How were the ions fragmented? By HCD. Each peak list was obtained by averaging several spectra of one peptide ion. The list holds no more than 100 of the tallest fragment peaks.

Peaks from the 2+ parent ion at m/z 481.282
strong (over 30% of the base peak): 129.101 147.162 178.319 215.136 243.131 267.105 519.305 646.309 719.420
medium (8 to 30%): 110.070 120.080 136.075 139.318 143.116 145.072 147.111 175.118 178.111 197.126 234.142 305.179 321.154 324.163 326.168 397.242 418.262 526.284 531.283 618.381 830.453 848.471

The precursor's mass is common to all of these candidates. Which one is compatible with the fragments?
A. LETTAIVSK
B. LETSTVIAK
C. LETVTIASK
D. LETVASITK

Option C. Matched b and y ions: 6 for A, 5 for B, 9 for C and 6 for D.

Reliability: confident, 99%
Explained peaks: 215.136 [a2], 719.420 [y7], 243.131 [b2], 519.305 [y5], 129.101 [y1-H2O], 848.471 [y8], 234.142 [y2], 305.179 [y3], 618.381 [y6], 830.453 [y8-H2O], 326.168 [b3-H2O], 418.262 [y4], 526.284 [b5-H2O], 147.111 [y1]